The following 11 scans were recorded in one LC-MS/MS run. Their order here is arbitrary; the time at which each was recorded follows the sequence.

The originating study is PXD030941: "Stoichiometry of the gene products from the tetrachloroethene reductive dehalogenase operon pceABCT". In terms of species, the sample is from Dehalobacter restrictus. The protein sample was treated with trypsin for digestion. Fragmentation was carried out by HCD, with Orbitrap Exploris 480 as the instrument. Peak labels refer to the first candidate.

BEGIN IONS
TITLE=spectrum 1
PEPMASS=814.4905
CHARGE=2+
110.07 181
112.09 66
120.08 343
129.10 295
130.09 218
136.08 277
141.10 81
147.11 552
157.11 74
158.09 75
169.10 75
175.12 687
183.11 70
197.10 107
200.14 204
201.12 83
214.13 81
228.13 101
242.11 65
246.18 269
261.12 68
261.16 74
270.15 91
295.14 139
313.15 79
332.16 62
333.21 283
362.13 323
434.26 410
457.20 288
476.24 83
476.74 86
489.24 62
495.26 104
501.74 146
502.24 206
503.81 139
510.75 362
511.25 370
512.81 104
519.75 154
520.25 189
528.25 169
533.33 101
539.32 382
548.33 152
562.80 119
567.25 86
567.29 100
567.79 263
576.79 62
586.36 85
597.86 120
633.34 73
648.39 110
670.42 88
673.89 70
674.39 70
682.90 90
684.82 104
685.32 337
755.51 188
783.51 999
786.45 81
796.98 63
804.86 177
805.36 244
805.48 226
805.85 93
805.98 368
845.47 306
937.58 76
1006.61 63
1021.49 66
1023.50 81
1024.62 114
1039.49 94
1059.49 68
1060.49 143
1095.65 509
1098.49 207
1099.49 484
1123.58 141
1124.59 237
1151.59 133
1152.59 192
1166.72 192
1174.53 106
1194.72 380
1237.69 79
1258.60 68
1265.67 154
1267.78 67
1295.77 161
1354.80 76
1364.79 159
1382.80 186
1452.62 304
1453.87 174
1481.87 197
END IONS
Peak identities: 147.11 -> y1 | 246.18 -> y2 | 333.21 -> y3 | 434.26 -> y4 | 533.33 -> y5 | 845.47 -> y9 | 670.42 -> b6 | 783.51 -> b7 | 937.58 -> b9 | 1024.62 -> b10 | 512.81 -> b10 2+ | 1095.65 -> b11 | 548.33 -> b11 2+ | 1194.72 -> b12 | 597.86 -> b12 2+ | 1295.77 -> b13 | 648.39 -> b13 2+ | 1382.80 -> b14 | 1481.87 -> b15 | 129.10 -> y1-H2O | 130.09 -> y1-NH3 | 1453.87 -> y15-H2O | 1006.61 -> b10-H2O | 503.81 -> b10-H2O 2+ | 539.32 -> b11-H2O 2+ | 1364.79 -> b14-H2O | 682.90 -> b14-H2O 2+ | 755.51 -> a7 | 1166.72 -> a12 | 1354.80 -> a14 | 805.48 -> precursor-H2O 2+ | 805.98 -> precursor-NH3 2+ | 242.11 -> internal PGS | 313.15 -> internal PGSA | 112.09 -> R-NH3 immonium
Call: RILLSSLPGSAVTSVK
Estimated probability: 0.99
Recorded at 58.8 min

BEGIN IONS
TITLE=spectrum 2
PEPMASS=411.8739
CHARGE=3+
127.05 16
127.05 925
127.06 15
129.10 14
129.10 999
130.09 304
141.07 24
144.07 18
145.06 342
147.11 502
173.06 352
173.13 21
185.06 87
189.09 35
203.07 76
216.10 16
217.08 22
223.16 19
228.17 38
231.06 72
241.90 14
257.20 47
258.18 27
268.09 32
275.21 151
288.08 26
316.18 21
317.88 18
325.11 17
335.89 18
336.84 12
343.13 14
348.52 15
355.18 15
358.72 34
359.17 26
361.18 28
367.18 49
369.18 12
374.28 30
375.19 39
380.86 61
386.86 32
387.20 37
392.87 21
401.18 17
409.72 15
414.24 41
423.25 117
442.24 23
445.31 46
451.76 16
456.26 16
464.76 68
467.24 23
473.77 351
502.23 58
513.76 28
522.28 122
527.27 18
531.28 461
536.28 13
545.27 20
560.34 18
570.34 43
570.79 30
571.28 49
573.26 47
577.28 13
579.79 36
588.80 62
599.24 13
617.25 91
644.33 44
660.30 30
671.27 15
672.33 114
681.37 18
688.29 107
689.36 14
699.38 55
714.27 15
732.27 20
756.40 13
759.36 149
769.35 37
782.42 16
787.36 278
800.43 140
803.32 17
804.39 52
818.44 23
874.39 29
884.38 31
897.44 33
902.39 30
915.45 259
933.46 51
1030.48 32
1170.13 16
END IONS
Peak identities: 147.11 -> y1 | 275.21 -> y2 | 374.28 -> y3 | 445.31 -> y4 | 223.16 -> y4 2+ | 560.34 -> y5 | 358.72 -> y6 2+ | 423.25 -> y7 2+ | 473.77 -> y8 2+ | 316.18 -> y8 3+ | 531.28 -> y9 2+ | 588.80 -> y10 2+ | 392.87 -> y10 3+ | 173.06 -> b2 | 288.08 -> b3 | 129.10 -> y1-H2O | 130.09 -> y1-NH3 | 257.20 -> y2-H2O | 258.18 -> y2-NH3 | 414.24 -> y7-H2O 2+ | 464.76 -> y8-H2O 2+ | 522.28 -> y9-H2O 2+ | 579.79 -> y10-H2O 2+ | 145.06 -> a2 | 387.20 -> internal TER | 401.18 -> internal ERD | 442.24 -> internal RDAV | 502.23 -> internal DTER
Call: GDDTERDAVKK
Estimated probability: 0.99
Recorded at 26.3 min

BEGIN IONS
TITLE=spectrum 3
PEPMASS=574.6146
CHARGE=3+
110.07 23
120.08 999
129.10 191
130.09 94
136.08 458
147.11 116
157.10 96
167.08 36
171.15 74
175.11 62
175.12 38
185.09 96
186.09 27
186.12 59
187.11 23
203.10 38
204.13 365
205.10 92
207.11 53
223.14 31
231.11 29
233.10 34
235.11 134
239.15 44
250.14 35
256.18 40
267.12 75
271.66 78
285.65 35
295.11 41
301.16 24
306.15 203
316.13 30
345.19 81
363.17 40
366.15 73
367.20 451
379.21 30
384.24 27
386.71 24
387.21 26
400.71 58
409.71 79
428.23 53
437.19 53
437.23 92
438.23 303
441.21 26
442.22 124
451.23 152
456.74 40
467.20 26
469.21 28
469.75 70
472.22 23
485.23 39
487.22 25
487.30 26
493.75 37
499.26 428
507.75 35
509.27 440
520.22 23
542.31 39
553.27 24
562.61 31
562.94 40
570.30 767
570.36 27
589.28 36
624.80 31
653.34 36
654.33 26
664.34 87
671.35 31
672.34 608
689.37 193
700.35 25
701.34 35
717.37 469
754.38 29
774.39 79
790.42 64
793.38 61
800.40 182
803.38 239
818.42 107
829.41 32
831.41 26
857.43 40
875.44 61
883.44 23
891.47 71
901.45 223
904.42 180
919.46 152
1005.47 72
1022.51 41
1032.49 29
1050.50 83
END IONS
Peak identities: 147.11 -> y1 | 204.13 -> y2 | 367.20 -> y3 | 438.23 -> y4 | 509.27 -> y5 | 672.34 -> y6 | 803.38 -> y7 | 904.42 -> y8 | 1005.47 -> y9 | 256.18 -> b2 | 384.24 -> b3 | 499.26 -> b4 | 250.14 -> b4 2+ | 570.30 -> b5 | 285.65 -> b5 2+ | 717.37 -> b6 | 818.42 -> b7 | 409.71 -> b7 2+ | 919.46 -> b8 | 1050.50 -> b9 | 129.10 -> y1-H2O | 130.09 -> y1-NH3 | 186.12 -> y2-H2O | 187.11 -> y2-NH3 | 239.15 -> b2-NH3 | 120.08 -> b2-NH3 2+ | 553.27 -> b5-NH3 | 800.40 -> b7-H2O | 400.71 -> b7-H2O 2+ | 901.45 -> b8-H2O | 451.23 -> b8-H2O 2+ | 1032.49 -> b9-H2O | 542.31 -> a5 | 689.37 -> a6 | 790.42 -> a7 | 891.47 -> a8 | 1022.51 -> a9 | 175.11 -> internal TT-CO | 185.09 -> internal TT-H2O | 203.10 -> internal TT | 205.10 -> internal TM-CO | 207.11 -> internal YA-CO | 233.10 -> internal TM | 235.11 -> internal YA | 267.12 -> internal MY-CO | 295.11 -> internal MY | 306.15 -> internal YAA | 363.17 -> internal AAYG | 366.15 -> internal MYA | 437.19 -> internal MYAA | 467.20 -> internal TMYA | 469.21 -> internal YAAY | 136.08 -> Y immonium
Call: VRQDAFTTMYAAYGK
Estimated probability: 0.99
Recorded at 55.8 min

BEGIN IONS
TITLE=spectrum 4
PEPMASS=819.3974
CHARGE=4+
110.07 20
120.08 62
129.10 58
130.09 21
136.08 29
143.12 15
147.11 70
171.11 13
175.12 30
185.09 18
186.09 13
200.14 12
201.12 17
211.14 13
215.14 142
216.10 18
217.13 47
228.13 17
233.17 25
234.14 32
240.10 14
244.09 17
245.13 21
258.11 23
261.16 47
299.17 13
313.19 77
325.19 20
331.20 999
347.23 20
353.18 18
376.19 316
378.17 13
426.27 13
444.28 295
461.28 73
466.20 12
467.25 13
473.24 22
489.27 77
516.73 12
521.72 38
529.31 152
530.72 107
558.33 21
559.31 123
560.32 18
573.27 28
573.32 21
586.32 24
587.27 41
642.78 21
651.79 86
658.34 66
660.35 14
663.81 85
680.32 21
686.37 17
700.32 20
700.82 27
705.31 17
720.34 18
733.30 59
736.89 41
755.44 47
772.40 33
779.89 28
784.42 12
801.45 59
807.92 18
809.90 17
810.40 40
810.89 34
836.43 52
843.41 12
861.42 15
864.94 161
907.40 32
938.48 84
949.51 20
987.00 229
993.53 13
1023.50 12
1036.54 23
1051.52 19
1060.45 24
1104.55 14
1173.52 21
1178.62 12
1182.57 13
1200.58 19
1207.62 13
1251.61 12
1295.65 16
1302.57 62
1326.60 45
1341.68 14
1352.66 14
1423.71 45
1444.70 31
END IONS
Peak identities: 175.12 -> y1 | 529.31 -> y5 | 686.37 -> y13 2+ | 736.89 -> y14 2+ | 772.40 -> y15 2+ | 807.92 -> y16 2+ | 836.43 -> y17 2+ | 864.94 -> y18 2+ | 938.48 -> y19 2+ | 987.00 -> y20 2+ | 658.34 -> y20 3+ | 1051.52 -> y21 2+ | 244.09 -> b2 | 733.30 -> b6 | 466.20 -> b8 2+ | 1060.45 -> b9 | 530.72 -> b9 2+ | 1173.52 -> b10 | 587.27 -> b10 2+ | 1302.57 -> b11 | 651.79 -> b11 2+ | 700.32 -> b12 2+ | 521.72 -> b9-H2O 2+ | 642.78 -> b11-H2O 2+ | 216.10 -> a2 | 705.31 -> a6 | 228.13 -> internal LGG | 299.17 -> internal LGGA | 110.07 -> H immonium | 120.08 -> F immonium | 700.82 -> b12 2+ M+1
Call: NETHNHPTEIEPFGGAATC(cam)LGGAIRDPLSGR
Estimated probability: 0.99
Probably co-isolated: QGVTFDSELSPESLK (2+), giving 147.11 -> y1 | 186.09 -> b2 | 347.23 -> y3 | 573.32 -> y5 | 660.35 -> y6 | 1104.55 -> y10 | 1251.61 -> y11 | 1352.66 -> y12
Recorded at 60.6 min

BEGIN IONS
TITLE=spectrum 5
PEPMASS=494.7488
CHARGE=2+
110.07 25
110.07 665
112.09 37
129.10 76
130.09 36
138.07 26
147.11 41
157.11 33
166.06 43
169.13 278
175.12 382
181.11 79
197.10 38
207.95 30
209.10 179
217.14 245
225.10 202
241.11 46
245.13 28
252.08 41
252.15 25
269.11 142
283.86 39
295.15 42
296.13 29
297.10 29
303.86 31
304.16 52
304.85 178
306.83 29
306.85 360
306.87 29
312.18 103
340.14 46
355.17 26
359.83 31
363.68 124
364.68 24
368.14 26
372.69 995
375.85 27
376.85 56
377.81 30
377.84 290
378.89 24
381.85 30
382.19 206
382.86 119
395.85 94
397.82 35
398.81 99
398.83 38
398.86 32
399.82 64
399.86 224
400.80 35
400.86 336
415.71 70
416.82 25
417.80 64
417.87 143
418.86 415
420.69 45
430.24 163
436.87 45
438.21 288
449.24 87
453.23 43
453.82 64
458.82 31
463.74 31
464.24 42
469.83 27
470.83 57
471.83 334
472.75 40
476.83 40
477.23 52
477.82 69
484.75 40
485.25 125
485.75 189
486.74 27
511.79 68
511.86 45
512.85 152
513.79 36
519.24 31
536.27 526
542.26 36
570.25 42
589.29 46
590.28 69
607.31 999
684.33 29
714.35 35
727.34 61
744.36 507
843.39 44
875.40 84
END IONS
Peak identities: 175.12 -> y1 | 312.18 -> y2 | 449.24 -> y3 | 536.27 -> y4 | 607.31 -> y5 | 304.16 -> y5 2+ | 744.36 -> y6 | 372.69 -> y6 2+ | 875.40 -> y7 | 438.21 -> y7 2+ | 245.13 -> b2 | 382.19 -> b3 | 453.23 -> b4 | 157.11 -> y1-H2O | 295.15 -> y2-NH3 | 519.24 -> y4-NH3 | 589.29 -> y5-H2O | 590.28 -> y5-NH3 | 727.34 -> y6-NH3 | 363.68 -> y6-H2O 2+ | 217.14 -> a2 | 181.11 -> internal HA-CO | 197.10 -> internal SH-CO | 209.10 -> internal HA | 225.10 -> internal SH | 241.11 -> internal MH-CO | 269.11 -> internal MH | 296.13 -> internal HAS | 340.14 -> internal MHA | 110.07 -> H immonium | 112.09 -> R-NH3 immonium
Call: IMHASHHR
Estimated probability: 0.99
Recorded at 24.0 min

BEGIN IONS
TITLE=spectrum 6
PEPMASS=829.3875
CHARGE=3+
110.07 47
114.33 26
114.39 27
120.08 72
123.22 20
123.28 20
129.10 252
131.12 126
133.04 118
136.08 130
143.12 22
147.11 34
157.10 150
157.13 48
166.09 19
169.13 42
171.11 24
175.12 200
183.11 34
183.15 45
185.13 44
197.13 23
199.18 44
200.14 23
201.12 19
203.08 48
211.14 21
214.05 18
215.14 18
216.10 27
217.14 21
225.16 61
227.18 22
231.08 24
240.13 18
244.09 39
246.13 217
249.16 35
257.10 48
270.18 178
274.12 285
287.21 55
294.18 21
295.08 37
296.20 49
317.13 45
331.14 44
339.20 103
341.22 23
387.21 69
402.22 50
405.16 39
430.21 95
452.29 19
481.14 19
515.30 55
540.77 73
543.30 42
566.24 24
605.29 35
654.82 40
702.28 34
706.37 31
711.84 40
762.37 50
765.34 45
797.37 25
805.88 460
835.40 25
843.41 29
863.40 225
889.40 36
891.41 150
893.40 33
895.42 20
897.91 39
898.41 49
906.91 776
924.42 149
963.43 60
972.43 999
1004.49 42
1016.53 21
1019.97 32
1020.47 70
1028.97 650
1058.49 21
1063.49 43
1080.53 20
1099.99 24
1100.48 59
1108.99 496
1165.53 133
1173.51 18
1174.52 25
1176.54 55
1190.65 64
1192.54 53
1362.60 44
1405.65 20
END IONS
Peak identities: 175.12 -> y1 | 924.42 -> y8 | 1080.53 -> y9 | 540.77 -> y9 2+ | 605.29 -> y10 2+ | 654.82 -> y11 2+ | 711.84 -> y12 2+ | 762.37 -> y13 2+ | 805.88 -> y14 2+ | 863.40 -> y15 2+ | 906.91 -> y16 2+ | 972.43 -> y17 2+ | 1028.97 -> y18 2+ | 1108.99 -> y19 2+ | 1165.53 -> y20 2+ | 157.10 -> b2 | 270.18 -> b3 | 430.21 -> b4 | 543.30 -> b5 | 963.43 -> b9 | 1063.49 -> y9-NH3 | 1192.54 -> y10-NH3 | 1405.65 -> y12-NH3 | 797.37 -> y14-NH3 2+ | 897.91 -> y16-H2O 2+ | 898.41 -> y16-NH3 2+ | 1019.97 -> y18-H2O 2+ | 1020.47 -> y18-NH3 2+ | 1099.99 -> y19-H2O 2+ | 1100.48 -> y19-NH3 2+ | 129.10 -> a2 | 402.22 -> a4 | 515.30 -> a5 | 216.10 -> internal TN | 246.13 -> internal LC(cam)-CO | 274.12 -> internal LC(cam) | 387.21 -> internal LC(cam)L | 405.16 -> internal C(cam)LM | 120.08 -> F immonium | 133.04 -> C(cam) immonium
Call: GVLC(cam)LMSDSTNVERPGFTMSER
Estimated probability: 0.99
Recorded at 62.4 min

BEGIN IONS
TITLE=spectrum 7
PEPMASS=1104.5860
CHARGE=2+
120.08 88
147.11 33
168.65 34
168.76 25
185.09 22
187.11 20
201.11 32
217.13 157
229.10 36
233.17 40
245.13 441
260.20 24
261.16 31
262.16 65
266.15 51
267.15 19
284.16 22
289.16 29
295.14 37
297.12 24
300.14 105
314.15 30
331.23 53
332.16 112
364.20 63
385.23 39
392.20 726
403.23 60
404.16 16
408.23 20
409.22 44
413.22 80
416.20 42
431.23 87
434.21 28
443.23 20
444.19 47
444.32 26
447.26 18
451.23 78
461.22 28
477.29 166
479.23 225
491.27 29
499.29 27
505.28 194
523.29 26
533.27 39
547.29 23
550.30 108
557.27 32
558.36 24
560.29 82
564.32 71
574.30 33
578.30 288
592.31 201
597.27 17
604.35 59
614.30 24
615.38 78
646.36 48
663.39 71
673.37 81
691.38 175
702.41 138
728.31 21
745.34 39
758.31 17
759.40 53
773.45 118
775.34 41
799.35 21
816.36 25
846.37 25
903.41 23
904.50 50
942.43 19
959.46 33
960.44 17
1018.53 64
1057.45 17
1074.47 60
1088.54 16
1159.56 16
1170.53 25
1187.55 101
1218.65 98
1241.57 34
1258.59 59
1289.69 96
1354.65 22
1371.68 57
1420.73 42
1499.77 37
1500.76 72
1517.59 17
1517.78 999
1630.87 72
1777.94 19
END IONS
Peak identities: 147.11 -> y1 | 260.20 -> y2 | 331.23 -> y3 | 444.32 -> y4 | 558.36 -> y5 | 615.38 -> y6 | 702.41 -> y7 | 773.45 -> y8 | 904.50 -> y9 | 1018.53 -> y10 | 1218.65 -> y12 | 1289.69 -> y13 | 1420.73 -> y14 | 1517.78 -> y15 | 759.40 -> y15 2+ | 1630.87 -> y16 | 1777.94 -> y17 | 187.11 -> b2 | 284.16 -> b3 | 431.23 -> b4 | 578.30 -> b5 | 691.38 -> b6 | 1088.54 -> y11-NH3 | 1499.77 -> y15-H2O | 1500.76 -> y15-NH3 | 266.15 -> b3-H2O | 413.22 -> b4-H2O | 560.29 -> b5-H2O | 673.37 -> b6-H2O | 403.23 -> a4 | 550.30 -> a5 | 663.39 -> a6 | 185.09 -> internal SP | 201.11 -> internal PM-CO | 217.13 -> internal PF-CO | 229.10 -> internal PM | 233.17 -> internal FI-CO | 245.13 -> internal PF | 261.16 -> internal FI | 267.15 -> internal FF-CO | 295.14 -> internal FF | 300.14 -> internal PMA | 314.15 -> internal SPF-H2O | 332.16 -> internal SPF | 392.20 -> internal PFF | 404.16 -> internal SNMA | 408.23 -> internal FFI | 479.23 -> internal SPFF | 505.28 -> internal PFFI | 614.30 -> internal PMAISN | 120.08 -> F immonium
Call: VSPFFIPMAISNMASGNIAIK
Estimated probability: 0.99
Recorded at 77.9 min

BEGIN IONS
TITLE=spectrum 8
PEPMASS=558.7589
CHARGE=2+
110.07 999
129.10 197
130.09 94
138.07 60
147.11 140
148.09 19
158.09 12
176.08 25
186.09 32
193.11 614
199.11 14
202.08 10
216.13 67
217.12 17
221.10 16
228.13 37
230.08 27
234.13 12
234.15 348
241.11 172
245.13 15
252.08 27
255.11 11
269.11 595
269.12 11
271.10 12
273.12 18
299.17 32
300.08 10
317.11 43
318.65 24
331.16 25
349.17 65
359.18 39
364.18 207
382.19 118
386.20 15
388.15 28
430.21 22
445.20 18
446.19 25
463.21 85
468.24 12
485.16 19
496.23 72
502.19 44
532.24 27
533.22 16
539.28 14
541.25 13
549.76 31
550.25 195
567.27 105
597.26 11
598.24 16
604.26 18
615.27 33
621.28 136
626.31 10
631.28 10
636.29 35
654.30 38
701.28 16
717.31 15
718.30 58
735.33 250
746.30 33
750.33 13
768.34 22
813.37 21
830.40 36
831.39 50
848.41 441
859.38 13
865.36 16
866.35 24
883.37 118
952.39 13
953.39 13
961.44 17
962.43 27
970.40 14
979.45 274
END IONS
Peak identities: 147.11 -> y1 | 234.15 -> y2 | 349.17 -> y3 | 463.21 -> y4 | 550.25 -> y5 | 621.28 -> y6 | 735.33 -> y7 | 848.41 -> y8 | 979.45 -> y9 | 269.11 -> b2 | 382.19 -> b3 | 496.23 -> b4 | 567.27 -> b5 | 654.30 -> b6 | 768.34 -> b7 | 883.37 -> b8 | 970.40 -> b9 | 129.10 -> y1-H2O | 130.09 -> y1-NH3 | 216.13 -> y2-H2O | 217.12 -> y2-NH3 | 331.16 -> y3-H2O | 445.20 -> y4-H2O | 446.19 -> y4-NH3 | 532.24 -> y5-H2O | 533.22 -> y5-NH3 | 604.26 -> y6-NH3 | 717.31 -> y7-H2O | 718.30 -> y7-NH3 | 830.40 -> y8-H2O | 831.39 -> y8-NH3 | 961.44 -> y9-H2O | 962.43 -> y9-NH3 | 364.18 -> b3-H2O | 636.29 -> b6-H2O | 318.65 -> b6-H2O 2+ | 750.33 -> b7-H2O | 865.36 -> b8-H2O | 866.35 -> b8-NH3 | 952.39 -> b9-H2O | 953.39 -> b9-NH3 | 241.11 -> a2 | 468.24 -> a4 | 539.28 -> a5 | 626.31 -> a6 | 549.76 -> precursor-H2O 2+ | 158.09 -> internal NA-CO | 186.09 -> internal NA | 202.08 -> internal SN | 228.13 -> internal IN | 230.08 -> internal ND | 245.13 -> internal MI | 255.11 -> internal NAS-H2O | 273.12 -> internal NAS | 299.17 -> internal INA | 317.11 -> internal SND | 359.18 -> internal MIN | 386.20 -> internal INAS | 388.15 -> internal ASND | 430.21 -> internal MINA | 110.07 -> H immonium
Call: HMINASNDSK
Estimated probability: 0.99
Recorded at 29.3 min

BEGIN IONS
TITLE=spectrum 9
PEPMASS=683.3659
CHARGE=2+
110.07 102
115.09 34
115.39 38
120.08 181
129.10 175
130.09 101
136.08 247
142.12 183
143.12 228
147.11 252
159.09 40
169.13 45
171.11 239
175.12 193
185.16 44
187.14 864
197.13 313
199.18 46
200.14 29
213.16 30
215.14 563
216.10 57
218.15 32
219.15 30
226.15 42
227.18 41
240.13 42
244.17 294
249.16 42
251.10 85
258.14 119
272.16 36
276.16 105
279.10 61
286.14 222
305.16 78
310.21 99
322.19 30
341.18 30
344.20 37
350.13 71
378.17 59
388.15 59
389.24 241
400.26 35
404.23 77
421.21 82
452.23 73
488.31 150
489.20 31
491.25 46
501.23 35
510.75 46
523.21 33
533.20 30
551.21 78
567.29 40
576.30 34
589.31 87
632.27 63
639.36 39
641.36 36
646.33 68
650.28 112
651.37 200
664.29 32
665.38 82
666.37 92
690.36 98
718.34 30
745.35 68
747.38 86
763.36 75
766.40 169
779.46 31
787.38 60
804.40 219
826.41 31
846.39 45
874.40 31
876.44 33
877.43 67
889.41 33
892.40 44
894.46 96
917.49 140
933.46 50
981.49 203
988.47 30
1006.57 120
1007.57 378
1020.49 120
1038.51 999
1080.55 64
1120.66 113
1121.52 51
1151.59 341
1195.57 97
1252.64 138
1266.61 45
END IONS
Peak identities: 147.11 -> y1 | 276.16 -> y2 | 389.24 -> y3 | 488.31 -> y4 | 651.37 -> y5 | 766.40 -> y6 | 894.46 -> y7 | 981.49 -> y8 | 491.25 -> y8 2+ | 1038.51 -> y9 | 1151.59 -> y10 | 576.30 -> y10 2+ | 1252.64 -> y11 | 215.14 -> b2 | 129.10 -> y1-H2O | 130.09 -> y1-NH3 | 258.14 -> y2-H2O | 876.44 -> y7-H2O | 877.43 -> y7-NH3 | 1020.49 -> y9-H2O | 510.75 -> y9-H2O 2+ | 567.29 -> y10-H2O 2+ | 197.13 -> b2-H2O | 310.21 -> b3-H2O | 187.14 -> a2 | 185.16 -> internal VL-CO | 213.16 -> internal VL | 216.10 -> internal SQ | 251.10 -> internal DY-CO | 272.16 -> internal TIG | 279.10 -> internal DY | 378.17 -> internal DYV | 388.15 -> internal GSQD | 136.08 -> Y immonium
Call: ITIGSQDYVLEK
Estimated probability: 0.99
Probably co-isolated: VADYLNTGQWAK (2+), giving 171.11 -> b2 | 218.15 -> y2 | 286.14 -> b3 | 404.23 -> y3 | 589.31 -> y5 | 690.36 -> y6 | 804.40 -> y7 | 917.49 -> y8 | 1080.55 -> y9 | 1195.57 -> y10 | 1266.61 -> y11
Recorded at 56.8 min

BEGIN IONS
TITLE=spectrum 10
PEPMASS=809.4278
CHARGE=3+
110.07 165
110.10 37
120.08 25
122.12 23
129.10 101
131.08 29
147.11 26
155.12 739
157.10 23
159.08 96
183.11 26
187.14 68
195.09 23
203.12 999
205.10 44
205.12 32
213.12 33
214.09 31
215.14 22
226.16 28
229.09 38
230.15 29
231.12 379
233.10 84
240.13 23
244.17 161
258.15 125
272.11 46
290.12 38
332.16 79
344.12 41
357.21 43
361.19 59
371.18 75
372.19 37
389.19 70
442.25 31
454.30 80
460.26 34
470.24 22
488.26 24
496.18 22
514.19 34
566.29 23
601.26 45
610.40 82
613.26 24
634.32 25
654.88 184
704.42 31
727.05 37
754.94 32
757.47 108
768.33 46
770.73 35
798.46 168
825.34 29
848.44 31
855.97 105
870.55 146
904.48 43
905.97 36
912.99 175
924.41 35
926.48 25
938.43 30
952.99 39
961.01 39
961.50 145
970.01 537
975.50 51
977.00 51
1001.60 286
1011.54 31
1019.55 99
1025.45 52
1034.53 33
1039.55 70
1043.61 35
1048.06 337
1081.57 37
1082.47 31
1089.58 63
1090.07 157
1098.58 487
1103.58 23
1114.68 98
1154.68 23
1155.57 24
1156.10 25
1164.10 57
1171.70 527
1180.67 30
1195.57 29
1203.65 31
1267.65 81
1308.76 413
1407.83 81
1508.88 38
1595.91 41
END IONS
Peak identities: 147.11 -> y1 | 244.17 -> y2 | 454.30 -> y4 | 610.40 -> y5 | 757.47 -> y6 | 870.55 -> y7 | 1001.60 -> y8 | 1114.68 -> y9 | 1171.70 -> y10 | 1308.76 -> y11 | 654.88 -> y11 2+ | 1407.83 -> y12 | 704.42 -> y12 2+ | 1508.88 -> y13 | 754.94 -> y13 2+ | 1595.91 -> y14 | 798.46 -> y14 2+ | 855.97 -> y15 2+ | 912.99 -> y16 2+ | 970.01 -> y17 2+ | 1019.55 -> y18 2+ | 1048.06 -> y19 2+ | 1098.58 -> y20 2+ | 1164.10 -> y21 2+ | 231.12 -> b2 | 332.16 -> b3 | 389.19 -> b4 | 488.26 -> b5 | 129.10 -> y1-H2O | 226.16 -> y2-H2O | 1154.68 -> y10-NH3 | 904.48 -> y16-NH3 2+ | 961.01 -> y17-H2O 2+ | 961.50 -> y17-NH3 2+ | 1039.55 -> y19-NH3 2+ | 1089.58 -> y20-H2O 2+ | 1090.07 -> y20-NH3 2+ | 371.18 -> b4-H2O | 470.24 -> b5-H2O | 203.12 -> a2 | 361.19 -> a4 | 460.26 -> a5 | 131.08 -> internal TG-CO | 157.10 -> internal GV | 159.08 -> internal TG | 195.09 -> internal HG | 205.10 -> internal MT-CO | 229.09 -> internal NN | 233.10 -> internal MT | 240.13 -> internal TGV-H2O | 258.15 -> internal TGV | 272.11 -> internal MTG-H2O | 290.12 -> internal MTG | 344.12 -> internal NND | 372.19 -> internal TGVN | 110.07 -> H immonium | 120.08 -> F immonium
Call: VMTGVNNDSTVHGIMLFRPLPK
Estimated probability: 0.99
Recorded at 61.6 min

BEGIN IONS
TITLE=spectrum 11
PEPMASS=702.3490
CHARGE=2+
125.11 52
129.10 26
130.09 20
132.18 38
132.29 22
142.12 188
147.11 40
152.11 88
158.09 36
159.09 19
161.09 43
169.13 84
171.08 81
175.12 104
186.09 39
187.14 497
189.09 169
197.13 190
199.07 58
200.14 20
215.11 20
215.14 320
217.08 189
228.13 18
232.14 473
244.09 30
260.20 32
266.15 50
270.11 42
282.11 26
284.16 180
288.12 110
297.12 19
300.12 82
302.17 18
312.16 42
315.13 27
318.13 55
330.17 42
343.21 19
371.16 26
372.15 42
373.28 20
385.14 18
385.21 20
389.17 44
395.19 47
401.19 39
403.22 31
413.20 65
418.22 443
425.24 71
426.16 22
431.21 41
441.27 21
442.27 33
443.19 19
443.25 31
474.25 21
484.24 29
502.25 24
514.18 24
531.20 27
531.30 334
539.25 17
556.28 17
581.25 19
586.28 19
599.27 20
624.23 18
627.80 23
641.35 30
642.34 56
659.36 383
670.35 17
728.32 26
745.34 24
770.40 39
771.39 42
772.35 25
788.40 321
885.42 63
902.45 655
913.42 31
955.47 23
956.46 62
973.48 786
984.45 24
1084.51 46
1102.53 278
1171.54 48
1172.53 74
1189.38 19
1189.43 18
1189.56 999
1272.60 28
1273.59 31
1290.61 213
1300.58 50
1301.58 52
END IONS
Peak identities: 175.12 -> y1 | 232.14 -> y2 | 418.22 -> y3 | 531.30 -> y4 | 659.36 -> y5 | 788.40 -> y6 | 902.45 -> y7 | 973.48 -> y8 | 1102.53 -> y9 | 1189.56 -> y10 | 1290.61 -> y11 | 215.14 -> b2 | 302.17 -> b3 | 431.21 -> b4 | 502.25 -> b5 | 745.34 -> b7 | 158.09 -> y1-NH3 | 215.11 -> y2-NH3 | 401.19 -> y3-NH3 | 642.34 -> y5-NH3 | 770.40 -> y6-H2O | 885.42 -> y7-NH3 | 955.47 -> y8-H2O | 956.46 -> y8-NH3 | 1084.51 -> y9-H2O | 1171.54 -> y10-H2O | 586.28 -> y10-H2O 2+ | 1272.60 -> y11-H2O | 1273.59 -> y11-NH3 | 197.13 -> b2-H2O | 284.16 -> b3-H2O | 413.20 -> b4-H2O | 484.24 -> b5-H2O | 599.27 -> b6-NH3 | 187.14 -> a2 | 403.22 -> a4 | 474.25 -> a5 | 161.09 -> internal TS-CO | 171.08 -> internal TS-H2O | 186.09 -> internal AN | 189.09 -> internal TS | 199.07 -> internal SE-H2O | 217.08 -> internal SE | 244.09 -> internal NE | 270.11 -> internal SEA-H2O | 288.12 -> internal SEA | 297.12 -> internal EAN-H2O | 300.12 -> internal TSE-H2O | 315.13 -> internal EAN | 318.13 -> internal TSE | 372.15 -> internal NEQ | 389.17 -> internal TSEA | 443.19 -> internal ANEQ | 159.09 -> W immonium
Call: LTSEANEQLWGR
Estimated probability: 0.99
Recorded at 52.6 min